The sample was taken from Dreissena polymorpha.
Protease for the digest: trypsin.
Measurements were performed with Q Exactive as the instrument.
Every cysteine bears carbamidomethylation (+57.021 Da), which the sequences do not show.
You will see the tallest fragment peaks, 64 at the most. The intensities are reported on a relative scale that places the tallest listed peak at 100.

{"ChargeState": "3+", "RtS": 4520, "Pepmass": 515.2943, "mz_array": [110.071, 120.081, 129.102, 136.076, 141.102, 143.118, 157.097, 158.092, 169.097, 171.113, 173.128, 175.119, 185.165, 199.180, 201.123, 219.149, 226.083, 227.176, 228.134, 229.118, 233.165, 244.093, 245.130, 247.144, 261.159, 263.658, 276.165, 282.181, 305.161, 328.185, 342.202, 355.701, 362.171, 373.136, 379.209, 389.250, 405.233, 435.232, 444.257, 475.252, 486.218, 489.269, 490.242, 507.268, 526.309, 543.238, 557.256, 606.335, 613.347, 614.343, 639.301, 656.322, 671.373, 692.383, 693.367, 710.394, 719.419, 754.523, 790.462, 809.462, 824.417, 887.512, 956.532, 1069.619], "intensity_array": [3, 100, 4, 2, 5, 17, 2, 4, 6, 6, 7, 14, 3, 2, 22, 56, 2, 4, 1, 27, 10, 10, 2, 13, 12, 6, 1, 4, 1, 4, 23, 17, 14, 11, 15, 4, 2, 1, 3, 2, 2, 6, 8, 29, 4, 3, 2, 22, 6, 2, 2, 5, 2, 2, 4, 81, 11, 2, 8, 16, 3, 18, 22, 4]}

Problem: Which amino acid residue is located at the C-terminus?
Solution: Arginine (R).

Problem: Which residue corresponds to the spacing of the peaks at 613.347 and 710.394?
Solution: Observed difference: 97.047. Matching residue: proline (P). Residue mass: 97.053.

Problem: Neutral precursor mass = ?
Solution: Applying (m/z − 1.00728) × 3 yields 1542.861 Da.

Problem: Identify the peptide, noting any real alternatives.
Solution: {"FVDLLFVPSHITR": "almost certain"}

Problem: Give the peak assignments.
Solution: y1 at 175.119 | y2 at 276.165 | y3 at 389.250 | y4 at 526.309 | y4 2+ at 263.658 | y5 at 613.347 | y6 at 710.394 | y6 2+ at 355.701 | y7 at 809.462 | y7 2+ at 405.233 | y8 at 956.532 | y9 at 1069.619 | b2 at 247.144 | b3 at 362.171 | b4 at 475.252 | y1-NH3 at 158.092 | y6-H2O at 692.383 | y6-NH3 at 693.367 | a2 at 219.149 | int(LL-CO) at 199.180 | int(DL-CO) at 201.123 | int(LL) at 227.176 | int(DL) at 229.118 | int(LF-CO) at 233.165 | int(LF) at 261.159 | int(VDL) at 328.185 | int(DLL) at 342.202 | int(PSHI) at 435.232 | int(DLLF) at 489.269 | imm(H) at 110.071 | imm(F) at 120.081

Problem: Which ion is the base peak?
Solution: Peak m/z 120.081 -> imm(F): the immonium ion of phenylalanine.

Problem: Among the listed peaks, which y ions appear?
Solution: y1, y2, y3, y4, y5, y6, y7, y8 and y9.

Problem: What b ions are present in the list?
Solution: b2, b3 and b4.

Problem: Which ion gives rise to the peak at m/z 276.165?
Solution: The signal at m/z 276.165 is annotated y2: the last 2 residues (TR), charge 1+.